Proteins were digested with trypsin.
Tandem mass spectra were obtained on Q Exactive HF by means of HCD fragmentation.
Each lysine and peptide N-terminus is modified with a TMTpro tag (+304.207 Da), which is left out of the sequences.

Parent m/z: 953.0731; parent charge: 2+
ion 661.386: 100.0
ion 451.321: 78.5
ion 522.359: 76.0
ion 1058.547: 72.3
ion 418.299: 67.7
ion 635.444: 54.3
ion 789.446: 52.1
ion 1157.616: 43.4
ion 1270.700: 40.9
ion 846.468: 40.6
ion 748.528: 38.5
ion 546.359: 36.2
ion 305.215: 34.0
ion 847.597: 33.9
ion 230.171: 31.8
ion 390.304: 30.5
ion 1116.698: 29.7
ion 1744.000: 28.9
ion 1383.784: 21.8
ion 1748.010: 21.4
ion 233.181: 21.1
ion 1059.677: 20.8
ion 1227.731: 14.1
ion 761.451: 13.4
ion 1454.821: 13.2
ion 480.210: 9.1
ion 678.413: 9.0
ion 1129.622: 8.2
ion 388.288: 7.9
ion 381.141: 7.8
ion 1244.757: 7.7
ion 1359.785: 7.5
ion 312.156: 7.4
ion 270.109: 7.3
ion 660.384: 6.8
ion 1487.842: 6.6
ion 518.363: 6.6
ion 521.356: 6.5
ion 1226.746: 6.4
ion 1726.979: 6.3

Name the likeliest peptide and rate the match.
LQDQGPDVLLAK
Confidence: confident

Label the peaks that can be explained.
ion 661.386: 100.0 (b3)
ion 451.321: 78.5 (y1)
ion 522.359: 76.0 (y2)
ion 1058.547: 72.3 (b7)
ion 418.299: 67.7 (b1)
ion 635.444: 54.3 (y3)
ion 789.446: 52.1 (b4)
ion 1157.616: 43.4 (b8)
ion 1270.700: 40.9 (b9)
ion 846.468: 40.6 (b5)
ion 748.528: 38.5 (y4)
ion 546.359: 36.2 (b2)
ion 305.215: 34.0 (tag ion)
ion 847.597: 33.9 (y5)
ion 230.171: 31.8 (?)
ion 390.304: 30.5 (a1)
ion 1116.698: 29.7 (y8)
ion 1744.000: 28.9 (?)
ion 1383.784: 21.8 (b10)
ion 1748.010: 21.4 (?)
ion 233.181: 21.1 (?)
ion 1059.677: 20.8 (y7)
ion 1227.731: 14.1 (y9-NH3)
ion 761.451: 13.4 (a4)
ion 1454.821: 13.2 (b11)
ion 480.210: 9.1 (?)
ion 678.413: 9.0 (?)
ion 1129.622: 8.2 (a8)
ion 388.288: 7.9 (?)
ion 381.141: 7.8 (?)
ion 1244.757: 7.7 (y9)
ion 1359.785: 7.5 (y10)
ion 312.156: 7.4 (int. PDV)
ion 270.109: 7.3 (int. GPD)
ion 660.384: 6.8 (?)
ion 1487.842: 6.6 (y11)
ion 518.363: 6.6 (a2)
ion 521.356: 6.5 (?)
ion 1226.746: 6.4 (y9-H2O)
ion 1726.979: 6.3 (?)